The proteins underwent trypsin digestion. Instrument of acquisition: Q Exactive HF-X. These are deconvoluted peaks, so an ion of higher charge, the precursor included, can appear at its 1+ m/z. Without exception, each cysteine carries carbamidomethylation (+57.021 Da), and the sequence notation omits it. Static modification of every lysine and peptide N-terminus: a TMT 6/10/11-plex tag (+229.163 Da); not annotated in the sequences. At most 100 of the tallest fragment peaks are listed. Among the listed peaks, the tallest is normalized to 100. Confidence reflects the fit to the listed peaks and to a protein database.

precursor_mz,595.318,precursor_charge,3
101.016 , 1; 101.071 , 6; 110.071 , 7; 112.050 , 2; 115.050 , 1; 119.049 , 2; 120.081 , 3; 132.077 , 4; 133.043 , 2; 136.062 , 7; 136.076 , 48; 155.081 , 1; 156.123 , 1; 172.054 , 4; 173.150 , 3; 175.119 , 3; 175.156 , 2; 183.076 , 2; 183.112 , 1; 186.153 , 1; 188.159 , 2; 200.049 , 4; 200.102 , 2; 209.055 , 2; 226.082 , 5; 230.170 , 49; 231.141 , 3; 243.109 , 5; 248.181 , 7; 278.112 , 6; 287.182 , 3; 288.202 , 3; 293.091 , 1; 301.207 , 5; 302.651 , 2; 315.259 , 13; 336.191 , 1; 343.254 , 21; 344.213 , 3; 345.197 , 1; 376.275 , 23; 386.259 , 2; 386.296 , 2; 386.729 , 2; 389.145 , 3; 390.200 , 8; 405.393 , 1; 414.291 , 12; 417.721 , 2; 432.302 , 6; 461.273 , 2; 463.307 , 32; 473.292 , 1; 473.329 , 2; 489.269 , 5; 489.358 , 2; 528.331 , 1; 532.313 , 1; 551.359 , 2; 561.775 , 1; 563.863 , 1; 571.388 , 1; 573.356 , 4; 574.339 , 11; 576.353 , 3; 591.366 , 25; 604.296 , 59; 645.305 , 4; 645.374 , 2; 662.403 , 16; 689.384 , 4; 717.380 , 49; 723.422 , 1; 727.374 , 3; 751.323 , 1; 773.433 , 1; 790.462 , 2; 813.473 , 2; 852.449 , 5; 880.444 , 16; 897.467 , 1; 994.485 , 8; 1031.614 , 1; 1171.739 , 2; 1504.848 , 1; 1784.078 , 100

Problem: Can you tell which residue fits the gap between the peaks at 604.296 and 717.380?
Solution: The spacing comes out at 113.084. That corresponds to leucine or isoleucine (L/I), residue mass 113.084.

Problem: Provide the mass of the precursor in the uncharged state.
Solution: Applying (m/z − 1.00728) × 3 yields 1782.932 Da.

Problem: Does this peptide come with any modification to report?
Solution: No modification to report.

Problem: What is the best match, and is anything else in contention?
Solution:
1. CVDLYNQAQSK (confidence 99%)

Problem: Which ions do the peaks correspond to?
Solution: 101.071 immonium Q; 133.043 immonium C(cam); 136.076 immonium Y; 200.102 internal QA; 230.170 whole tag; 243.109 internal NQ; 278.112 internal YN; 287.182 y3-H2O^2; 376.275 y1; 386.729 y5-H2O^2; 390.200 b1; 461.273 a2; 463.307 y2; 489.269 b2; 573.356 y3-H2O; 574.339 y3-NH3; 591.366 y3; 604.296 b3; 645.374 y4-NH3; 662.403 y4; 689.384 a4; 717.380 b4; 773.433 y5-NH3; 790.462 y5; 852.449 a5; 880.444 b5; 994.485 b6

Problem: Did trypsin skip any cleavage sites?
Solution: No site was missed.